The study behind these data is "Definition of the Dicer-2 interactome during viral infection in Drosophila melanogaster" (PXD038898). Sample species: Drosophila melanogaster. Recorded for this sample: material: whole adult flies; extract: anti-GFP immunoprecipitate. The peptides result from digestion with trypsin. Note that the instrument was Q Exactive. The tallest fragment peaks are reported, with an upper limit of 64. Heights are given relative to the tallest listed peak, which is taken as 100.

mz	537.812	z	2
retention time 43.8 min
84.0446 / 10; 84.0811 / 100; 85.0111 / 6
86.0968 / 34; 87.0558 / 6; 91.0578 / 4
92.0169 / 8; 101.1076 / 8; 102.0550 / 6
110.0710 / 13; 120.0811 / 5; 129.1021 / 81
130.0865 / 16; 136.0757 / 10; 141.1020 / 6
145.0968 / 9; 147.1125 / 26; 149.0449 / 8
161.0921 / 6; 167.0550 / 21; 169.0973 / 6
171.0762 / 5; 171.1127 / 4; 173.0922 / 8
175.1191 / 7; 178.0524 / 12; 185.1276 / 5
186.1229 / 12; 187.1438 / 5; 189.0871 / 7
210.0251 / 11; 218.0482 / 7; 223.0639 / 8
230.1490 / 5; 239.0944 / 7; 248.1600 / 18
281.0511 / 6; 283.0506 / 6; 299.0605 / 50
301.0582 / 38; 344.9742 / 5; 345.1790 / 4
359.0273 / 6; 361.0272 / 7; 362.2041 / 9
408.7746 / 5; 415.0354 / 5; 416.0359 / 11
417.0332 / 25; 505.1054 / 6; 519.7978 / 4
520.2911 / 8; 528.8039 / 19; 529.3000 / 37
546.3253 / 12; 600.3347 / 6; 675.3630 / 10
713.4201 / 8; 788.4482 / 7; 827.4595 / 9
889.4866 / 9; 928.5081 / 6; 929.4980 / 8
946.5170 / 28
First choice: KGTLEALNTK - 99%
Modifications: none
Molecular formula: C46H83N13O16
Calculated mass: 1073.6081 Da
Matched intensity: 58%
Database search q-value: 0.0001
Source protein: Protein 4.1 homolog (cora, Q9V8R9)
Location: 830-839
Neutral mass: 1073.609 Da
Peak assignments:
ion	m/z
y1	147.1125
y2	248.1600
y3	362.2041
y5	546.3253
y6	675.3630
y7	788.4482
y8	889.4866
y9	946.5170
b2	186.1229
b5	529.3000
b6	600.3347
b7	713.4201
b8	827.4595
b9	928.5081
y1-H2O	129.1021
y1-NH3	130.0865
y2-H2O	230.1490
y3-NH3	345.1790
y9-NH3	929.4980
b2-NH3	169.0973
a1	101.1076
parent-H2O++	528.8039
immonium E-H2O	84.0446
immonium K-NH3	84.0811
immonium L/I	86.0968
immonium N	87.0558
immonium E	102.0550